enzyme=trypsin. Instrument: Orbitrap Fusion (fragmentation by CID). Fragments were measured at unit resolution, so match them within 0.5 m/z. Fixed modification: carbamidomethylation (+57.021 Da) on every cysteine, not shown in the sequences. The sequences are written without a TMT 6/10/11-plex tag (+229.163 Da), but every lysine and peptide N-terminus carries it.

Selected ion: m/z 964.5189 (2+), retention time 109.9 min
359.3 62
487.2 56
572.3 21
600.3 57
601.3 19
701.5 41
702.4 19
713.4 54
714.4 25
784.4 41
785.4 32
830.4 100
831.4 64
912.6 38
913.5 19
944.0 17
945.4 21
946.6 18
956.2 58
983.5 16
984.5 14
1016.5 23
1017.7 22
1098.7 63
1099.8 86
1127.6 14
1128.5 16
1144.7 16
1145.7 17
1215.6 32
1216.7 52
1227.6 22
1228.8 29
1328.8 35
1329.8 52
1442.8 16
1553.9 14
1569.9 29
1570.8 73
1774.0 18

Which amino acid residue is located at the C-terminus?
It is arginine (R).

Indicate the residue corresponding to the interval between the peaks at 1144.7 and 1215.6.
Gap: 70.9 | Match: alanine (A) | Residue mass: 71.0

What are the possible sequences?
  EQILAQADEGGLDIAR	almost certain, 99%

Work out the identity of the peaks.
y3 or b1	359.3
b2	487.2
a3	572.3
b3	600.3
b3 13C	601.3
y7	701.5
y7 13C	702.4
b4	713.4
b4 13C	714.4
b5	784.4
y8	830.4
y8 13C	831.4
b6	912.6
b6 13C	913.5
y9	945.4
b7	983.5
y10	1016.5
b8	1098.7
y11-NH3	1127.6
y11	1144.7
y12	1215.6
b9	1227.6
y13	1328.8
y15	1569.9

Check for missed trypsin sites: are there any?
Missed cleavages: none.

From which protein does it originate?
DNA-directed RNA polymerase subunit (PAPYR_4329, A0ABQ8UK52), residues 940 to 955.

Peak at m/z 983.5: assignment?
That's b7 at m/z 983.5, in other words the first 7 residues (EQILAQA), charge 1+.